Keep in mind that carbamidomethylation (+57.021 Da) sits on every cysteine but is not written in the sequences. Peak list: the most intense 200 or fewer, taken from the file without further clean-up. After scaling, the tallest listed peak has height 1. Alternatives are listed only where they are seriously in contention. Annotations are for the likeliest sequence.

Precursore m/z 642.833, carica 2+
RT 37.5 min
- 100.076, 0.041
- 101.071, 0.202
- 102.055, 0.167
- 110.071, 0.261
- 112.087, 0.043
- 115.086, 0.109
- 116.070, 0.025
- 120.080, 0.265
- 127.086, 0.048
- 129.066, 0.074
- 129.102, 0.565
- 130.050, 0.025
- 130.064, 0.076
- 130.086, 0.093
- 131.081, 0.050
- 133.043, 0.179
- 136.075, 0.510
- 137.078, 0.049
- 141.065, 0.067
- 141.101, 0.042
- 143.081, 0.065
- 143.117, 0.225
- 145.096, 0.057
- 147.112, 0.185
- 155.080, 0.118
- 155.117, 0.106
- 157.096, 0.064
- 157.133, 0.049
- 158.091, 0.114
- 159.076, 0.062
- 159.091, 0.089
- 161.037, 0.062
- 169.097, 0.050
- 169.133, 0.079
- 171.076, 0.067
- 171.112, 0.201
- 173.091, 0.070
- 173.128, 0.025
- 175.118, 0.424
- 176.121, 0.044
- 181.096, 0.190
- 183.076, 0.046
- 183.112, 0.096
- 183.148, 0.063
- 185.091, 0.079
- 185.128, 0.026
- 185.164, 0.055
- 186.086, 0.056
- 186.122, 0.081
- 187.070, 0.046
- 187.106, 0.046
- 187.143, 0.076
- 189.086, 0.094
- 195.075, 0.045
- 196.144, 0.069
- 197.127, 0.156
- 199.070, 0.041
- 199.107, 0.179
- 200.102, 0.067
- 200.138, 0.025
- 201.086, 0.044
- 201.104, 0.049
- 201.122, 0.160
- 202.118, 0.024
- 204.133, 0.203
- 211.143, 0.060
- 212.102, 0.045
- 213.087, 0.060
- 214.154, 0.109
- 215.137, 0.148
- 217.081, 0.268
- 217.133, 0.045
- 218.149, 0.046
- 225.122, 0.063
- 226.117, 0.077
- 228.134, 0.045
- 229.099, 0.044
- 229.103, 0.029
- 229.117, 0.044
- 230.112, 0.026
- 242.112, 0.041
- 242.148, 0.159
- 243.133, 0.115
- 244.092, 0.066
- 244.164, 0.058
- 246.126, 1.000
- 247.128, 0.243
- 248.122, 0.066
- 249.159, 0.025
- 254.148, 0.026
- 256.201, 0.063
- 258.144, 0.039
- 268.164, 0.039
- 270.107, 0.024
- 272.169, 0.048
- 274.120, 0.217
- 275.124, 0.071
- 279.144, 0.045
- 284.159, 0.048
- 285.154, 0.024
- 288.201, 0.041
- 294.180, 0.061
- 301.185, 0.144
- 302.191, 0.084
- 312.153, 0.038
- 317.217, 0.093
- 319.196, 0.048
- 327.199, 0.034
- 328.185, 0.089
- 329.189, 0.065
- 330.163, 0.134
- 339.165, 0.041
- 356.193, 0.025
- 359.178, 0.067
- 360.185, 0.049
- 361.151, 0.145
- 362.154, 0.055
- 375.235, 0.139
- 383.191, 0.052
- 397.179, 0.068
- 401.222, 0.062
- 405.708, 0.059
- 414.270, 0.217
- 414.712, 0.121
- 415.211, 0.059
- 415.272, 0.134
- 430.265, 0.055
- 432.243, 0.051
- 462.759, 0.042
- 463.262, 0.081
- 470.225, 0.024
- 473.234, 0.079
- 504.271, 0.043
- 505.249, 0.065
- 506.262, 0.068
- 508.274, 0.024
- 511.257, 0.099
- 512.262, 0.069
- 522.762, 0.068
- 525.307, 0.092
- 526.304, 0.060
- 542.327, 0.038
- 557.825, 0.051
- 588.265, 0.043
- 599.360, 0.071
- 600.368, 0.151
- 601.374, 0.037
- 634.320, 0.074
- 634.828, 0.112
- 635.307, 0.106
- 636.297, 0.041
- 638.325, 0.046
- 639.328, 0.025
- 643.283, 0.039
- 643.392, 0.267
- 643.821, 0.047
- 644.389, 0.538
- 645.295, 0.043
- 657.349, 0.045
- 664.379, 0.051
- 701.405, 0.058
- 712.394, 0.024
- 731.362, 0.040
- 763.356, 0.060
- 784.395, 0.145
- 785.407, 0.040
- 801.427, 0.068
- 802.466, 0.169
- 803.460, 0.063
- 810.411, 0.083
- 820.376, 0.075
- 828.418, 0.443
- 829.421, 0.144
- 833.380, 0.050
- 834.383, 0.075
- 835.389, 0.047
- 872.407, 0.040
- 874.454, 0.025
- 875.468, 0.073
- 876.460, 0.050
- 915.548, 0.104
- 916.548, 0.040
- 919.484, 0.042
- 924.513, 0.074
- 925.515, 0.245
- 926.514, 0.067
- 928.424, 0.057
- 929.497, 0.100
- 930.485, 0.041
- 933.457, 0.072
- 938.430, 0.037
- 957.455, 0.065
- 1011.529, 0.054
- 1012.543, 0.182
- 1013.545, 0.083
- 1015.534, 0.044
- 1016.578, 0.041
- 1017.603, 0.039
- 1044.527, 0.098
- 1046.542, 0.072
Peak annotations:
ion	m/z
y1	147.112
y2	204.133
y3	317.217
y4	414.270
y5	542.327
y6	657.349
y9	924.513
y9++	462.759
y10	1011.529
b2	274.120
b3	361.151
y1-H2O	129.102
y1-NH3	130.086
y2-H2O	186.122
y2-NH3	187.106
y5-NH3	525.307
a1	133.043
a2	246.126
precursor-NH3++	634.320
imm Q	101.071
a2 iso1	247.128
b2 iso1	275.124
b3 iso1	362.154
Ranking:
- CISPGLDQPLGK, confident
Chemical formula: C55H93N15O18S; Calculated mass: 1283.6544 Da; Intensity explained: 21%; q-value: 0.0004; Residues whose order the peaks leave open: C1-I2, P4-L6

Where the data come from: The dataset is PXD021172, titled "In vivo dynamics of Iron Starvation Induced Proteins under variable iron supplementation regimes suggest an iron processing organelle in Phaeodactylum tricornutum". The specimen is from Phaeodactylum tricornutum. Recorded for this sample: material: cells. The proteins had been digested by trypsin. Which instrument? Q Exactive Plus.